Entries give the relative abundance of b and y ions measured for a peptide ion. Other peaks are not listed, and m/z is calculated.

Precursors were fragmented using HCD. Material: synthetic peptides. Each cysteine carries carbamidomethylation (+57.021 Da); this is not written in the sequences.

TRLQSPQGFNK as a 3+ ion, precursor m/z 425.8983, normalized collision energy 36
147.113 32 y1
250.153 7 b4 2+
258.156 62 b2
261.156 58 y2
293.669 4 b5 2+
345.682 23 y6 2+
371.240 54 b3
408.224 14 y3
465.246 93 y4
499.299 100 b4
586.331 97 b5
593.304 17 y5
690.357 33 y6
777.389 4 y7

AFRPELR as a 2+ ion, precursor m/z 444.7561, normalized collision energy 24
175.119 22 y1
219.113 8 b2
288.203 100 y2
335.703 3 y5 2+
375.214 16 b3
409.238 3 y6 2+
472.267 2 b4
514.298 32 y4
601.309 90 b5
714.393 17 b6

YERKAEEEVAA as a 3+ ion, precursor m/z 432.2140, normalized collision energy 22
161.092 17 y2
293.113 4 b2
449.214 2 b3
453.719 2 b7 2+
518.246 36 y5
567.775 100 b9 2+
603.293 77 b10 2+
648.346 2 b5
777.389 2 b6
906.432 1 b7
1035.474 2 b8

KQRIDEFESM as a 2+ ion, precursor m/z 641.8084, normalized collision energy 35
150.058 100 y1
237.090 81 y2
257.161 7 b2
321.190 12 b5 2+
385.711 14 b6 2+
413.262 14 b3
459.246 24 b7 2+
523.767 26 b8 2+
567.283 24 b9 2+
641.373 64 b5
770.416 50 b6
917.484 31 b7
1046.526 43 b8

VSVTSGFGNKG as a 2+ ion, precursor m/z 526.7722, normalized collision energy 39
187.108 100 b2
204.134 34 y2
286.176 3 b3
318.177 24 y3
375.199 47 y4
384.188 1 y8 2+
387.224 5 b4
522.267 20 y5
579.289 39 y6
666.321 51 y7
767.368 66 y8
849.410 5 b9
866.437 18 y9
953.469 27 y10

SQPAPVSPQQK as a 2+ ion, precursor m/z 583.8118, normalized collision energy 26
147.113 1 y1
216.098 48 b2
313.151 3 b3
384.188 9 b4
392.222 38 y7 2+
427.740 2 y8 2+
476.267 100 y9 2+
500.283 5 y4
587.315 6 y5
686.383 1 y6
783.436 46 y7
854.473 4 y8
951.526 66 y9

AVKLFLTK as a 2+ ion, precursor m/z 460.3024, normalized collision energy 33
147.113 50 y1
171.113 23 b2
248.160 48 y2
299.208 2 b3
361.245 24 y3
375.250 44 y6 2+
412.292 15 b4
424.784 18 y7 2+
508.313 48 y4
559.360 11 b5
621.397 85 y5
672.444 7 b6
749.492 100 y6
773.492 2 b7
848.560 7 y7